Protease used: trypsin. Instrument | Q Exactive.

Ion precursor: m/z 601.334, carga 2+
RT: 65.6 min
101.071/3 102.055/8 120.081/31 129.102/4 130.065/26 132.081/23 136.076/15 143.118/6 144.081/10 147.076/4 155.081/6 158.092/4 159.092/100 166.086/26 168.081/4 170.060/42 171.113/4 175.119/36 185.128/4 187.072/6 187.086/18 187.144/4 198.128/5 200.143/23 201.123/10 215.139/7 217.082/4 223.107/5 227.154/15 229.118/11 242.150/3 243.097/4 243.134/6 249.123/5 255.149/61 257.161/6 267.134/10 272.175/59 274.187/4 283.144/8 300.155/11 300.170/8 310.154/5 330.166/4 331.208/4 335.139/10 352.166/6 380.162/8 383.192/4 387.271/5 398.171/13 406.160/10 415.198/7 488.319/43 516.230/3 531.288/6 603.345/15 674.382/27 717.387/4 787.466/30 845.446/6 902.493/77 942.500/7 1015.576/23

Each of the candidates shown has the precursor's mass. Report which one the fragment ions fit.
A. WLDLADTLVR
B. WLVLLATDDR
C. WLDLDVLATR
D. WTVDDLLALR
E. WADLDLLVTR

A, WLDLADTLVR. In terms of matched b and y ions, the counts are 11 for A, 4 for B, 7 for C, 2 for D and 3 for E.

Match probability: 0.99
Peak assignments: 175.119 (y1), 274.187 (y2), 387.271 (y3), 488.319 (y4), 603.345 (y5), 674.382 (y6), 787.466 (y7), 902.493 (y8), 1015.576 (y9), 300.170 (b2), 415.198 (b3), 158.092 (y1-NH3), 257.161 (y2-NH3), 272.175 (a2), 185.128 (int. LA), 187.072 (int. AD), 187.144 (int. TL-CO), 201.123 (int. LD-CO), 215.139 (int. TL), 217.082 (int. DT), 229.118 (int. LD), 300.155 (int. DLA), 330.166 (int. DTL), 159.092 (immonium W)